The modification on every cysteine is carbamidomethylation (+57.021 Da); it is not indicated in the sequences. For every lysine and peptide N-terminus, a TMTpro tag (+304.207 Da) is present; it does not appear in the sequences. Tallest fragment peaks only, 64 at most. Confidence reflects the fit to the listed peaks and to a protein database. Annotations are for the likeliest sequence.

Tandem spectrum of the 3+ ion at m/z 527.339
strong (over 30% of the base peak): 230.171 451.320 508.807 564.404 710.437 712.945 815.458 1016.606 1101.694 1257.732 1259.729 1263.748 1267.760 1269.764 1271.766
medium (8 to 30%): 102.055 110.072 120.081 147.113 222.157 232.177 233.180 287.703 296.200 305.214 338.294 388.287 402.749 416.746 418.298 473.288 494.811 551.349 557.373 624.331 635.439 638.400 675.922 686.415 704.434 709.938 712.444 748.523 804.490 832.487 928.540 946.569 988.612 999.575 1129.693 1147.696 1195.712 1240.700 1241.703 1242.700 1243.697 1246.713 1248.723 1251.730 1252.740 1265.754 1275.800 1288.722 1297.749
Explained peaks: 451.320 is y1+ +K, 564.404 is y2+ +I, 635.439 is y3+ +A, 748.523 is y4+ +L, 418.298 is b1+ +L, 287.703 is b2++ +R, 832.487 is b4+ +EE, 416.746 is b4++, 473.288 is b5++ +L, 1016.606 is b6+ +A, 508.807 is b6++, 1129.693 is b7+ +I, 557.373 is b2-NH3+, 686.415 is b3-NH3+, 815.458 is b4-NH3+, 928.540 is b5-NH3+, 999.575 is b6-NH3+, 804.490 is a4+, 988.612 is a6+, 1101.694 is a7+, 102.055 is imm. E, 305.214 is whole tag
Likeliest peptide: LREELAIK
Est. probability: 0.99
Intensity explained: 41% | Bond coverage: 6 of 7 | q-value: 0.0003 | Protein match: Golgin subfamily A member 3 (GOLGA3, Q08378) | Taxon: Homo sapiens | Order not shown by the fragments: none

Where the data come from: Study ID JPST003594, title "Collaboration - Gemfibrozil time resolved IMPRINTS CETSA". The sample derives from Homo sapiens. Proteolysis: trypsin. Instrument: Q Exactive (fragmentation by HCD).